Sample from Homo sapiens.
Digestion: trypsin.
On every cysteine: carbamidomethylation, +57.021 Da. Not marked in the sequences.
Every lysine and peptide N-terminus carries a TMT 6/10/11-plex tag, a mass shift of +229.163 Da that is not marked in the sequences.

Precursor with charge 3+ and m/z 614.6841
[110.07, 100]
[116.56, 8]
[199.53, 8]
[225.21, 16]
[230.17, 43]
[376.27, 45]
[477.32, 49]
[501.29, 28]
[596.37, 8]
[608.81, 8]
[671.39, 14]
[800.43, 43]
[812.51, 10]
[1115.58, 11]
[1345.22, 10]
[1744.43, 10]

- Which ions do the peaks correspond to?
  376.27 (y(1) +K); 477.32 (y(2) +T); 501.29 (b(3) +AAE); 671.39 (b(5) +LG); 800.43 (b(6) +E); 1115.58 (b(9) +ISD); 596.37 (b(4)-H2O); 110.07 (imm H); 230.17 (intact tag)

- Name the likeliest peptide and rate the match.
  AAELGEISDIHTK
Match probability: 99%

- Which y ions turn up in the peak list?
  y1 and y2.